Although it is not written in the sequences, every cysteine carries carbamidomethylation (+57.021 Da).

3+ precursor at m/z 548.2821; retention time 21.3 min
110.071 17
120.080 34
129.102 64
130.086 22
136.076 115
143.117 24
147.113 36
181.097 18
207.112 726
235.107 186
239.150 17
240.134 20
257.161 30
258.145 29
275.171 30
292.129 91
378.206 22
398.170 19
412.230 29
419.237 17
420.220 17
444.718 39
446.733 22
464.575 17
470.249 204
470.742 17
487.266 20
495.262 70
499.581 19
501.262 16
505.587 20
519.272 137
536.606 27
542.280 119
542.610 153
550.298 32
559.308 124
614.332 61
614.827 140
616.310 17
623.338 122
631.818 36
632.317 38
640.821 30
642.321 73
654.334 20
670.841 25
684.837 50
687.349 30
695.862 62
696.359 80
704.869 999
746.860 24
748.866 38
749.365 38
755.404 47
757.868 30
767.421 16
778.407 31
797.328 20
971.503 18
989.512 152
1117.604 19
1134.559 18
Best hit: SFYQKPHLTEHQK, 99%
PTMs: none
Precursor mass error: -1.1 ppm
Measured neutral mass: 1641.824 Da
Fragment matches: 110.071 is imm H | 120.080 is imm F | 129.102 is y1-H2O | 130.086 is y1-NH3 | 136.076 is imm Y | 147.113 is y1 | 207.112 is a2 | 235.107 is b2 | 257.161 is y2-H2O | 258.145 is y2-NH3 | 275.171 is y2 | 292.129 is internal YQ | 378.206 is y6++ | 398.170 is b3 | 412.230 is y3 | 420.220 is internal YQK | 444.718 is b7++ | 446.733 is y7++ | 470.249 is y11+++ | 495.262 is y8++ | 501.262 is b8++ | 519.272 is y12+++ | 542.280 is precursor-H2O+++ | 542.610 is precursor-NH3+++ | 550.298 is y9-H2O++ | 559.308 is y9++ | 614.332 is y10-H2O++ | 614.827 is y10-NH3++ | 616.310 is b10++ | 623.338 is y10++ | 642.321 is y5 | 684.837 is b11++ | 695.862 is y11-H2O++ | 696.359 is y11-NH3++ | 704.869 is y11++ | 748.866 is b12++ | 749.365 is b12++ M+1 | 755.404 is y6 | 778.407 is y12++ | 971.503 is y8-H2O | 989.512 is y8 | 1117.604 is y9

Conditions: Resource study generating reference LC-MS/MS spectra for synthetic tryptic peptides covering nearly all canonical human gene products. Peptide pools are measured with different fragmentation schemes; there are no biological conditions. Fragmentation by HCD. Sample: chemically synthesised peptides.